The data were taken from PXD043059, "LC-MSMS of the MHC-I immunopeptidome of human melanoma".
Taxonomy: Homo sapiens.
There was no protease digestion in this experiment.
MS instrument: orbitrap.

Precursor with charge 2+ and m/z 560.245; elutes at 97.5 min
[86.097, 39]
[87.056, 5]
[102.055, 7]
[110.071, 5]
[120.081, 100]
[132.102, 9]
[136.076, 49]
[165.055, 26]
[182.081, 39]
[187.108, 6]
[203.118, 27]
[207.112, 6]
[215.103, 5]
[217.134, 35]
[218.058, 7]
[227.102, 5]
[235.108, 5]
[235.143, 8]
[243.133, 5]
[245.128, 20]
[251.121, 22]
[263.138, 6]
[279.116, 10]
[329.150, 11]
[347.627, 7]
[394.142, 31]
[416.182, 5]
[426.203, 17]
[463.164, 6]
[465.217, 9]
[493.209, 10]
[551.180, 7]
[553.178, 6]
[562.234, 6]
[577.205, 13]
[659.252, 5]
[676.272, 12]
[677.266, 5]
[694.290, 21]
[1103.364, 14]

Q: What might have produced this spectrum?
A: {"FMDVSNPFY": "99%"}

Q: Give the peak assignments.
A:
mz,ion
120.081,immonium F
136.076,immonium Y
182.081,y1
217.134,int PF-28
394.142,b3
251.121,a2
694.290,b6
245.128,int PF
426.203,y3
676.272,b6-18
329.150,y2
493.209,b4
279.116,b2
465.217,a4
187.108,int VS
562.234,b5-18
215.103,int DV
87.056,immonium N
677.266,b6-17

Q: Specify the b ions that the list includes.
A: b2, b3, b4 and b6.

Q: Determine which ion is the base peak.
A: The ion immonium F accounts for m/z 120.081: the immonium ion of phenylalanine.

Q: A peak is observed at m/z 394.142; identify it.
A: m/z 394.142 represents b3, namely the first 3 residues (FMD), charge 1+.

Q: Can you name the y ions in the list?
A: y1, y2 and y3.